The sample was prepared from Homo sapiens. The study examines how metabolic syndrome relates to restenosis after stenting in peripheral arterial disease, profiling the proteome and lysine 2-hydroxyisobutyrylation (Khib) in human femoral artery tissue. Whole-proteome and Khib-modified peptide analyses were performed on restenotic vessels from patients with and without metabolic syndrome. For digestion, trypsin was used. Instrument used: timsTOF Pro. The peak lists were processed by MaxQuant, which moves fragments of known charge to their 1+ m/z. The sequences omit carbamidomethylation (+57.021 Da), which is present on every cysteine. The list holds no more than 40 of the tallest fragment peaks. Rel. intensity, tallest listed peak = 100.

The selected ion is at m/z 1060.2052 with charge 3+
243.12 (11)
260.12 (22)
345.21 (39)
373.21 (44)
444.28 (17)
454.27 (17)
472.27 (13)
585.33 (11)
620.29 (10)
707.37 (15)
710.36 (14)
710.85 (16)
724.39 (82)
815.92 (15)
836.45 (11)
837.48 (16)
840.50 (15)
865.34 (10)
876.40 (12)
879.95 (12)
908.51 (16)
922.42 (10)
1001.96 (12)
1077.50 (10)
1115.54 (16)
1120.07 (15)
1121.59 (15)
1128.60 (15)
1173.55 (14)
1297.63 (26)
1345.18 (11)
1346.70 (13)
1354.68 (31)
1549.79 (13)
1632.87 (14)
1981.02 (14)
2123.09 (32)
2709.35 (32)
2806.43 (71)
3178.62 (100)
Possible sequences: {"TTGIVLD(-h2o)SGDGVTHNVPIYEGYALPHAIMR": 0.10, "TTGIVLDSGD(-h2o)GVTHNVPIYEGYALPHAIMR": 0.10, "TTGIVLDS(-h2o)GDGVTHNVPIYEGYALPHAIMR": 0.10}
Neutral mass: 3177.594 Da
Annotation (first sequence): 724.39 y6, 837.48 y7 +L, 908.51 y8 +A, 1128.60 y10 +GY, 710.85 y12++ +YE, 815.92 y14++ +PI, 1981.02 y17 +HNV, 1297.63 y24++, 2806.43 y26 +VL, 260.12 b3 +TTG, 373.21 b4 +I, 472.27 b5 +V, 879.95 b18++, 1345.18 b26++, 707.37 y6-NH3, 454.27 b5-H2O, 444.28 a5